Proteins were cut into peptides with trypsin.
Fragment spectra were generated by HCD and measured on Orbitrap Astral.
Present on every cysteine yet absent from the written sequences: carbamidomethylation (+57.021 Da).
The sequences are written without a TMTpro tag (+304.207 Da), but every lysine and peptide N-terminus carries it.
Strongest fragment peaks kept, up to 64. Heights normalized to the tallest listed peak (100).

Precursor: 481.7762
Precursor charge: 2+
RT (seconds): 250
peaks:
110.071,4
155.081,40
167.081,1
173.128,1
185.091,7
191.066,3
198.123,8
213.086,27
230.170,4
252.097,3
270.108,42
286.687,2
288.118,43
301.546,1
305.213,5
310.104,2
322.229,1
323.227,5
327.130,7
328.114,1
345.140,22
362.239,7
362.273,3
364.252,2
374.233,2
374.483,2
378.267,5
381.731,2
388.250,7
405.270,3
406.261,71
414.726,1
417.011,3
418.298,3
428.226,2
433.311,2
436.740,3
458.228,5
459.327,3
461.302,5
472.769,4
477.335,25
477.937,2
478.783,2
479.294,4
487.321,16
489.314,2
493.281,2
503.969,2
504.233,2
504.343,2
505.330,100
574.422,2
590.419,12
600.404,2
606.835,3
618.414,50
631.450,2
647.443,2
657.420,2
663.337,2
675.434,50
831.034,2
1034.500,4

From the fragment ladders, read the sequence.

Converting the precursor at m/z 481.7762 (2+) to neutral mass gives 961.538 Da.

y ladder, read from the C-terminal end, beginning with water plus a proton (19.018):
y2 191.066: +172.048 = perhaps D + G (order unknown)
y3 288.118: +97.052 = P
y4 345.140: +57.022 = G
y5 458.228: +113.088 = L/I
MH+ minus the last y ion: 504.32 = perhaps L/I + S, or T + V, after taking off the terminal +304.21 (order unknown)

b series, N-terminal residue first, counted from a proton (1.007):
b1 406.261: +405.254 = T with the terminal +304.21
b2 505.330: +99.069 = V
b3 618.414: +113.084 = L/I
b4 675.434: +57.020 = G
Final b -> MH+ less water: 269.10 = residues not identified by this step

Together the steps give TVLGP(172.048 Da), with each open stretch written as its mass. L stands for leucine or isoleucine, which have the same mass.

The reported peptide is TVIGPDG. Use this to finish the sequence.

DG weighs 172.048, for the gap of 172.048.
Peptide mass: 961.541 Da (calculated).

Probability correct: 0.95
Ion assignments:
mz,ion
155.081,internal GP
185.091,internal PD-CO
191.066,y2
213.086,internal PD
270.108,y3-H2O
288.118,y3
305.213,intact tag
327.130,y4-H2O
345.140,y4
378.267,a1
406.261,b1
458.228,y5
472.769,precursor-H2O++
477.335,a2
487.321,b2-H2O
505.330,b2
590.419,a3
600.404,b3-H2O
618.414,b3
647.443,a4
657.420,b4-H2O
675.434,b4